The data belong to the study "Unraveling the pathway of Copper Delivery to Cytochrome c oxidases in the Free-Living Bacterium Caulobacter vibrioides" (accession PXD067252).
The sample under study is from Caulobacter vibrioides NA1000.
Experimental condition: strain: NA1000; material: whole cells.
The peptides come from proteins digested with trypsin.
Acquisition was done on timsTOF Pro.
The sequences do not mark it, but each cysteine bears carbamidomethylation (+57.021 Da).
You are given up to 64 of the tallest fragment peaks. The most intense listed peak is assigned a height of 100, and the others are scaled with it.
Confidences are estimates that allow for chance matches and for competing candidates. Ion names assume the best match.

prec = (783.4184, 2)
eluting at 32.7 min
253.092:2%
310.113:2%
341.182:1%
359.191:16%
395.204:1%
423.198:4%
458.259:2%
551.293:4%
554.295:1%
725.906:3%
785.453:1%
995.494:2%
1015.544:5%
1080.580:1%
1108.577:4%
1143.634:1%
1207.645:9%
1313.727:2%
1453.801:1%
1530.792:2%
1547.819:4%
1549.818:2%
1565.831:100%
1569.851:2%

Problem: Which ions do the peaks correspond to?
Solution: 253.092 = b2 | 310.113 = b3 | 341.182 = y3-H2O | 359.191 = y3 | 395.204 = a4 | 423.198 = b4 | 458.259 = y4 | 551.293 = b5 | 725.906 = y13 2+ | 995.494 = b9 | 1015.544 = y9 | 1080.580 = a10 | 1108.577 = b10 | 1143.634 = y10 | 1207.645 = b11 | 1565.831 = precursor

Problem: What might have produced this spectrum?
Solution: DHGLKPAEFIVPDK (99%)

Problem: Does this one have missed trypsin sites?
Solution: Missed sites: 0.

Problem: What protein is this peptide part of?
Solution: Lon protease (lon, B8GX12), residues 509 to 522.

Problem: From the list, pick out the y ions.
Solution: y3, y4, y9, y10 and y13.

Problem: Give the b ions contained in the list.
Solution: b2, b3, b4, b5, b9, b10 and b11.